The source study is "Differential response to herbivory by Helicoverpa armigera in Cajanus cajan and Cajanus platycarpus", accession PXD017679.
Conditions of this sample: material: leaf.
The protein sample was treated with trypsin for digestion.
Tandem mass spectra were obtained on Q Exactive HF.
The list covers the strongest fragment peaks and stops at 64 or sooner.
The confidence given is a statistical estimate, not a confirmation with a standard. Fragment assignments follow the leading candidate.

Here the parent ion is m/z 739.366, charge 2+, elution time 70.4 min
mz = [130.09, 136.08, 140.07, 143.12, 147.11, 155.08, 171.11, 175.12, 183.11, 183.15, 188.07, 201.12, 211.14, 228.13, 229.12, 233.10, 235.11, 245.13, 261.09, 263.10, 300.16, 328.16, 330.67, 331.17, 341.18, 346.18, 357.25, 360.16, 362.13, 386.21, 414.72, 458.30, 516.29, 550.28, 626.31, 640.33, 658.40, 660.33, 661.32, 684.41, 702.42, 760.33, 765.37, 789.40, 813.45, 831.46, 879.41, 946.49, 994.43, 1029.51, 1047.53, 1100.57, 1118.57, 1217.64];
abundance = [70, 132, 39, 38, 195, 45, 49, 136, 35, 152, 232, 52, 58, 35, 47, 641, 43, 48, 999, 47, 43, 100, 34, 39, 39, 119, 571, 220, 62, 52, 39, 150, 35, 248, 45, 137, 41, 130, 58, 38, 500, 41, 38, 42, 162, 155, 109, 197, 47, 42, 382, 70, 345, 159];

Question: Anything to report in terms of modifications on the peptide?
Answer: No reportable modification.

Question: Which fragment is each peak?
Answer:
147.11	y1 +K
357.25	y3 +PI
458.30	y4 +T
702.42	y6 +PF
831.46	y7 +E
946.49	y8 +D
1047.53	y9 +T
1118.57	y10 +A
1217.64	y11 +V
261.09	b2 +ME
360.16	b3 +V
130.09	y1-17
684.41	y6-18
813.45	y7-18
1100.57	y10-18
233.10	a2
143.12	internal-VA-28
171.11	internal-VA
183.15	internal-PI-28
201.12	internal-EV-28
211.14	internal-PI
229.12	internal-EV
245.13	internal-PF
300.16	internal-EVA
328.16	internal-PFT-18
346.18	internal-PFT

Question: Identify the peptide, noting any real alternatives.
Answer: MEVATDEPFTPIK
Confidence in the match: 99%

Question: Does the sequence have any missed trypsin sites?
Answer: No, none.

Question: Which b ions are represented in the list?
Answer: b2 and b3.

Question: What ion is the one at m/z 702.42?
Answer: mz=702.42; ion=y6; description=the last 6 residues (PFTPIK), charge 1+

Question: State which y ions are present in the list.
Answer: y1, y3, y4, y6, y7, y8, y9, y10 and y11.